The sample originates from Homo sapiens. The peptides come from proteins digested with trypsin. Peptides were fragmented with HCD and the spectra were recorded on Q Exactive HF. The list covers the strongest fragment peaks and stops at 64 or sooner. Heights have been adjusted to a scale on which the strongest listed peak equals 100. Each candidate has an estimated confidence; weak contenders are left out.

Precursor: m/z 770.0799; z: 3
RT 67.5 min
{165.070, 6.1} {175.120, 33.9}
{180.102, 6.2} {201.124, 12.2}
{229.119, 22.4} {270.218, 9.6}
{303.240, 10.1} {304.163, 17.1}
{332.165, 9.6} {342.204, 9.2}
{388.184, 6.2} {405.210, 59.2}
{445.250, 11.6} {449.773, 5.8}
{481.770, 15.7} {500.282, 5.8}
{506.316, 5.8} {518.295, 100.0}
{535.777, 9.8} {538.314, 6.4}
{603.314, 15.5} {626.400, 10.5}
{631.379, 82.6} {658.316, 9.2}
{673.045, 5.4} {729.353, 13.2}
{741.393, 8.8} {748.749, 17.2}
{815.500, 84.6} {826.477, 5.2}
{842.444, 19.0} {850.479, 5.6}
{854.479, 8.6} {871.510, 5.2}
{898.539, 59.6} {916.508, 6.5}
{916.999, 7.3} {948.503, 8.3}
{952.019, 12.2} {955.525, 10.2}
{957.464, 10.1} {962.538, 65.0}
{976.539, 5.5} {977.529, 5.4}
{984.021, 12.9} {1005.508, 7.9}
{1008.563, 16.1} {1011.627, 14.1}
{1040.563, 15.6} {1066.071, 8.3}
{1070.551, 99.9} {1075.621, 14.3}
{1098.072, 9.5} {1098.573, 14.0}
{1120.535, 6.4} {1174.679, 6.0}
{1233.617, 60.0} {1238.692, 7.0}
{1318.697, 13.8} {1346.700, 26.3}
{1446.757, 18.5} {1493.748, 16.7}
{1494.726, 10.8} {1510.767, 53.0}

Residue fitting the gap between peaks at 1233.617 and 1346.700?
For a gap of 113.083, the match is leucine or isoleucine (L/I), with residue mass 113.084.

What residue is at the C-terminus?
R = arginine.

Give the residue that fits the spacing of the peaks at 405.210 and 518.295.
Observed 113.085, residue mass 113.084, matched to leucine or isoleucine (L/I).

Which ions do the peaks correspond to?
175.120 [y1+]; 304.163 [y2+]; 405.210 [y3+]; 518.295 [y4+]; 631.379 [y5+]; 815.500 [y6+]; 962.538 [y7+]; 481.770 [y7++]; 1075.621 [y8+]; 538.314 [y8++]; 1238.692 [y9+]; 948.503 [y15++]; 984.021 [y16++]; 1040.563 [y17++]; 1098.072 [y18++]; 229.119 [b2+]; 342.204 [b3+]; 741.393 [b7+]; 854.479 [b8+]; 955.525 [b9+]; 1070.551 [b10+]; 535.777 [b10++]; 1233.617 [b11+]; 1346.700 [b12+]; 1493.748 [b13+]; 388.184 [y3-NH3+]; 500.282 [y4-H2O+]; 898.539 [y7-CH4SO+]; 449.773 [y7-CH4SO++]; 1011.627 [y8-CH4SO+]; 506.316 [y8-CH4SO++]; 916.508 [y15-CH4SO++]; 952.019 [y16-CH4SO++]; 1008.563 [y17-CH4SO++]; 1066.071 [y18-CH4SO++]; 201.124 [a2+]; 826.477 [a8+]; 1318.697 [a12+]; 748.749 [p-CH4SO+++]; 332.165 [M[+15.9949]K[+56.0262] internal]; 445.250 [LM[+15.9949]K[+56.0262] internal]; 1098.573 [y18++ iso1]

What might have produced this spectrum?
LDLAGRDLTDYLM[+15.9949]K[+56.0262]ILTER
Match confidence: probable

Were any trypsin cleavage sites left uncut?
The number of missed sites is 1: after R6.

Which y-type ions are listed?
y1, y2, y3, y4, y5, y6, y7, y8, y9, y15, y16, y17 and y18.